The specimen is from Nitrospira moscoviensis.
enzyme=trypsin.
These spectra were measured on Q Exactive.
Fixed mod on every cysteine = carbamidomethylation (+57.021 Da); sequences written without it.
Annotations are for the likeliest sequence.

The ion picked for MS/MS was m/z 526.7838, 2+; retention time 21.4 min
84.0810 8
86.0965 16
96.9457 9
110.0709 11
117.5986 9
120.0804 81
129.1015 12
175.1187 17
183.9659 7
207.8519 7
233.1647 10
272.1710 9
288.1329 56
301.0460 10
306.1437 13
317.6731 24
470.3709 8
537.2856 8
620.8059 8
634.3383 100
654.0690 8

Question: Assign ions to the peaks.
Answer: 175.1187 [y1 +R]; 272.1710 [y2 +P]; 537.2856 [y4 +QH]; 634.3383 [y5 +P]; 317.6731 [y5²⁺]; 306.1437 [b3 +GTF]; 288.1329 [b3-H2O]; 86.0965 [immonium L/I]; 110.0709 [immonium H]; 120.0804 [immonium F]

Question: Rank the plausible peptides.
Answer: GTFIPQHPR
Confidence: very strong
Runners-up: none found

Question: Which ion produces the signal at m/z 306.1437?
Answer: m/z 306.1437 is b3: the first 3 residues (GTF), charge 1+.

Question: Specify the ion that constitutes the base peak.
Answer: Peak at m/z 634.3383, assigned y5: the last 5 residues (PQHPR), charge 1+.

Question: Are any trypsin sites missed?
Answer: Missed cleavages: none.

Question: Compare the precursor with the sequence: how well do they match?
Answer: From the calculated m/z, 526.7854, an error of -3.1 ppm follows.